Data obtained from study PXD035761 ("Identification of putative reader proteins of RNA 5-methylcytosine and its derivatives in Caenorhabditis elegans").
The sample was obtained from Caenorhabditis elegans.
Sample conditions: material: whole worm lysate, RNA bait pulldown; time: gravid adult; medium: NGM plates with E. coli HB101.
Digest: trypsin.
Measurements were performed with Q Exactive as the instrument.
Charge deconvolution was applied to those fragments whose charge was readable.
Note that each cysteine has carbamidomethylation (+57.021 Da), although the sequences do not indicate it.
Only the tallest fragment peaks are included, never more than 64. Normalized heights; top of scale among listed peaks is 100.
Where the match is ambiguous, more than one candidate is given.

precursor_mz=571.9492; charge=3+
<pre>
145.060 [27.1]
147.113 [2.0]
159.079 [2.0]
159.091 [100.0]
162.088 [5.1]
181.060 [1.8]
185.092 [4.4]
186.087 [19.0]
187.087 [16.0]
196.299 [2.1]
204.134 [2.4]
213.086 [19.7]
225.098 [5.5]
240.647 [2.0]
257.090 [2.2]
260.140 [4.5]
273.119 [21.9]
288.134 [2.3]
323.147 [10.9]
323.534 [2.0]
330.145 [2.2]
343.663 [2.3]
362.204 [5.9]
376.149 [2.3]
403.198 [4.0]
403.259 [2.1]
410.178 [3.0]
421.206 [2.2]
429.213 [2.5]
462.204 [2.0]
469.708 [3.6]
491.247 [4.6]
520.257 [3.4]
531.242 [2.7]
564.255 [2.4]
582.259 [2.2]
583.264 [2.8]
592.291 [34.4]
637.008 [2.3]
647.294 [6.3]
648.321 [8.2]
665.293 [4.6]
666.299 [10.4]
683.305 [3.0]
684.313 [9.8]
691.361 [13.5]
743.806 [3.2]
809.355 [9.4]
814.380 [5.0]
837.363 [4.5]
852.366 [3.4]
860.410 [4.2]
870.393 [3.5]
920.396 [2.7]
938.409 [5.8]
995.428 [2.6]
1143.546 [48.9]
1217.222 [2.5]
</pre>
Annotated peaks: y1 at 147.113, y2 at 204.134, y4 at 362.204, y5 at 491.247, y6 at 592.291, y7 at 691.361, b3 at 421.206, b7 at 860.410, y6-NH3^2 at 288.134, b3-H2O at 403.198
Top candidate: KYEVQPDYVTETGGK (firm, 99%)
Modified residues: none; Calculated mass: 1712.8257 Da; Precursor error: +0.0 ppm; Intensity explained: 15%; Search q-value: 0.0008; From protein: Protein let-418 (let-418, G5EBZ4); Position in protein: 587-601; Taxon: Caenorhabditis elegans; Measured neutral mass: 1712.826 Da; Residues whose order the peaks leave open: K1-E3, V4-D7, T12-G13